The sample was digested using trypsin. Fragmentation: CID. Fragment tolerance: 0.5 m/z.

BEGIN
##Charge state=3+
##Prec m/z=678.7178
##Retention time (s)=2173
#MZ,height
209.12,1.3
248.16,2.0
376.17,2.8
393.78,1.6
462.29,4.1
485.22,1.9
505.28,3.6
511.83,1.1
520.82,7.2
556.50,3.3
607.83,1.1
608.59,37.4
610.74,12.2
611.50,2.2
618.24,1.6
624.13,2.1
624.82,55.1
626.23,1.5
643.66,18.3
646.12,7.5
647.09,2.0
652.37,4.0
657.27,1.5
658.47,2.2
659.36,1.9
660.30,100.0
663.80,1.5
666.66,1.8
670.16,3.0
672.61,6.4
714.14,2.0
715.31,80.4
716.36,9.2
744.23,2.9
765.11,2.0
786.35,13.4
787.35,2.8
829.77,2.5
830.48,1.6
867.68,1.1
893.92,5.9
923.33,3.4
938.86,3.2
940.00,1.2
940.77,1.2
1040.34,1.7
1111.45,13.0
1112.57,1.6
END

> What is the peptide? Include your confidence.
[TMT6plex]-DQSQVHAQPVPEIK[TMT6plex]
Reliability: 95%

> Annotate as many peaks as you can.
376.17 is y1, 610.74 is b9++, 624.82 is y9++, 660.30 is b10++, 670.16 is b4-H2O, 715.31 is y4, 716.36 is y4 iso1, 829.77 is b13++

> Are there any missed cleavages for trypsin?
Zero missed sites.

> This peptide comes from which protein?
Isoform 5 of MAP kinase-activating death domain protein (Madd, Q80U28-5), residues 1467 to 1480; the same sequence is also encoded elsewhere (other genes: 3).